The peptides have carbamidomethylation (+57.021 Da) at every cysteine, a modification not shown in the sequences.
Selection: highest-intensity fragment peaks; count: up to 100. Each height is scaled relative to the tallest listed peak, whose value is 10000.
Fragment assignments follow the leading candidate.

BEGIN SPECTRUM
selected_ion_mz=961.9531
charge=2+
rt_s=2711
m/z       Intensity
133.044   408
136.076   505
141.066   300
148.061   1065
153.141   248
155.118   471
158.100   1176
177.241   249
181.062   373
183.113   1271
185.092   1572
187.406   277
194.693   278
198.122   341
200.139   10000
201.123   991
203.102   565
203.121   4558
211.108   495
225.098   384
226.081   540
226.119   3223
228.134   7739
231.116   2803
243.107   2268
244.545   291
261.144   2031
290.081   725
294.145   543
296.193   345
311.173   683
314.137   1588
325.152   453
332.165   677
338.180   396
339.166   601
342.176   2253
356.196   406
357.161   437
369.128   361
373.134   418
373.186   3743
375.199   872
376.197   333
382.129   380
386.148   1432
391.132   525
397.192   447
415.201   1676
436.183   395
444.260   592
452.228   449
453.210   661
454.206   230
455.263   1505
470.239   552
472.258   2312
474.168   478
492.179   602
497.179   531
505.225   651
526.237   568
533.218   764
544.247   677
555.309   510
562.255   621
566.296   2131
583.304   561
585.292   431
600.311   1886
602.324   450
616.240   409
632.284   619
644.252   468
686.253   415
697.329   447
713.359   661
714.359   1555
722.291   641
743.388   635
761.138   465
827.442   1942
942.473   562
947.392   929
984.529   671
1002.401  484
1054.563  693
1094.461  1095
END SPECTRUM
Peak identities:
148.061 y1+
261.144 y2+
602.324 y5+
231.116 b2+
332.165 b3+
562.255 b5+
722.291 b6+
947.392 b8+
1094.461 b9+
585.292 y5-NH3+
713.359 y6-NH3+
415.201 b4-H2O+
544.247 b5-H2O+
203.121 a2+
133.044 imm(C(cam))
Best match: MVTTECPQFVQNINIE (prob. 0.99)
Mass error: +0.1 ppm | Matched intensity: 20% | Backbone bonds with an ion: 9 of 15 | Protein: Protein S100-A8 (S100a8, P27005) | Organism: Mus musculus | Measured neutral mass: 1921.892 Da | Cleavage: one end was not made by the enzyme | Order taken from the database: M1-V2, T4-E5, P7-Q8, V10-Q11, N12-N14

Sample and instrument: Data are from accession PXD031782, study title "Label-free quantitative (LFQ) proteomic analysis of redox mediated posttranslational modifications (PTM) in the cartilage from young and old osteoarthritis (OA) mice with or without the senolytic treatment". The sample derives from Mus musculus. The study asks whether intra-articular senolytic treatment (UBX0101, a p53/MDM2 interaction inhibitor) changes oxidative post-translational modifications (advanced glycation and lipoxidation end products) and protein abundance in knee joint cartilage of young and aged mice with surgically induced osteoarthritis. Young (10 week) and aged (19 month) male mice received anterior cruciate ligament transection and then vehicle or UBX0101 injections, and cartilage proteins were analysed by label-free proteomics. Sample conditions: strain: C57BL/6; material: knee joint cartilage; health: osteoarthritis (anterior cruciate ligament transection). Digestion enzyme: trypsin. Recorded on Q Exactive HF.